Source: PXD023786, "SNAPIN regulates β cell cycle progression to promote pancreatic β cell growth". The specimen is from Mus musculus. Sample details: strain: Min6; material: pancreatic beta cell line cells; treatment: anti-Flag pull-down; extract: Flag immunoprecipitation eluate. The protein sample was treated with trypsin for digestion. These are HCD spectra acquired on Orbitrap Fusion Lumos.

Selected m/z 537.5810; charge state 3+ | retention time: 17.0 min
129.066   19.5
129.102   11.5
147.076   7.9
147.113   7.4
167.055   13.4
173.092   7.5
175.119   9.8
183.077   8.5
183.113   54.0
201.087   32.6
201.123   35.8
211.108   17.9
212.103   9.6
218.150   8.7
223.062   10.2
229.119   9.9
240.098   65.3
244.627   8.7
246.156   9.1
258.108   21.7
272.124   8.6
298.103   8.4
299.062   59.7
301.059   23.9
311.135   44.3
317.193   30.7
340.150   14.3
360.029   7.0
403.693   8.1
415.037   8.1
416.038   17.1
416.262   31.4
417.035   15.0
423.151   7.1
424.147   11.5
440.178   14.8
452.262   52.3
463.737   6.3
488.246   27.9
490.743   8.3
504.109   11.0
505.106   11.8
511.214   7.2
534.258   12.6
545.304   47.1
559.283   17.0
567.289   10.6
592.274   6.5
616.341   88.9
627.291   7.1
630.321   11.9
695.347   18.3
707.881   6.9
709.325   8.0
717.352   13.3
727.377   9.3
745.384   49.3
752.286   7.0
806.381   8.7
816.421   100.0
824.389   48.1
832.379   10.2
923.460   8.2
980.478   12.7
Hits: {"EVEADSGVEQDPHAK": 0.99}
Backbone bonds with an ion: 11 of 14
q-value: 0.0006
Source protein: Thioredoxin domain-containing protein 5 (Txndc5, Q91W90)
Organism: Mus musculus
Specificity: one end was not made by the enzyme
Residues the ladder does not order: E1-V2, A4-D5, P12-H13
Ion assignments: 147.113: y1; 218.150: y2; 452.262: y4; 567.289: y5; 695.347: y6; 824.389: y7; 923.460: y8; 980.478: y9; 490.743: y9++; 534.258: y10++; 627.291: y12++; 229.119: b2; 129.102: y1-H2O; 806.381: y7-H2O; 403.693: y7-H2O++; 211.108: b2-H2O; 340.150: b3-H2O; 201.123: a2